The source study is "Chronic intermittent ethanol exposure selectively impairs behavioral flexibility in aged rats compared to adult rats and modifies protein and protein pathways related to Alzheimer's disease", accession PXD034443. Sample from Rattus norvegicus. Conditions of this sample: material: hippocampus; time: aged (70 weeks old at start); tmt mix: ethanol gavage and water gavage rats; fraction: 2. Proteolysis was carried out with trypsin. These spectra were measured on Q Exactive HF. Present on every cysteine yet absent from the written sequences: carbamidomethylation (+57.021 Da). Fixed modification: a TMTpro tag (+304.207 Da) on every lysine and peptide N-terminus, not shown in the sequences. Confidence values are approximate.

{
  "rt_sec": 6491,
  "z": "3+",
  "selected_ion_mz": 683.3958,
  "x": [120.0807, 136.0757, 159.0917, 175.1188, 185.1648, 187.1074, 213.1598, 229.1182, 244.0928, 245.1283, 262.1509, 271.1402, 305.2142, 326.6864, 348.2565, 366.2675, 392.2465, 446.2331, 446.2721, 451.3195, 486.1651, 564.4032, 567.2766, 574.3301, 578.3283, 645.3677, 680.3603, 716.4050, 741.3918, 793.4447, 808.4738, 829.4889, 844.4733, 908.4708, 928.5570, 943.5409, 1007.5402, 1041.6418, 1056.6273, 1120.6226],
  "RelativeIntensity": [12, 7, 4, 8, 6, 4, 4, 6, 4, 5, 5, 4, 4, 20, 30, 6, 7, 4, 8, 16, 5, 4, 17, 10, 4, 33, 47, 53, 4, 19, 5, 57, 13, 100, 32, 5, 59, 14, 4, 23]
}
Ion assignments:
| m/z | ion |
|---|---|
| 175.1188 | y1 +R |
| 262.1509 | y2 +S |
| 446.2721 | y4 +AL |
| 574.3301 | y5 +Q |
| 645.3677 | y6 +A |
| 716.4050 | y7 +A |
| 829.4889 | y8 +L |
| 928.5570 | y9 +V |
| 1041.6418 | y10 +L |
| 567.2766 | b2 +M[+15.9949]D |
| 680.3603 | b3 +I |
| 793.4447 | b4 +L |
| 908.4708 | b5 +D |
| 1007.5402 | b6 +V |
| 1120.6226 | b7 +L |
| 844.4733 | b5-CH4SO |
| 943.5409 | b6-CH4SO |
| 1056.6273 | b7-CH4SO |
| 185.1648 | int(VL-CO) |
| 213.1598 | int(VL) |
| 229.1182 | int(DI) |
| 271.1402 | int(AAQ) |
| 305.2142 | cleaved tag |
Best match: M[+15.9949]DILDVLVLAAQALSR (confident)
PTMs: oxidation on M1
Monoisotopic mass: 2047.1672 Da
Explained intensity: 79%
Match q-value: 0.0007
Order not shown by the fragments: M1-D2, A13-L14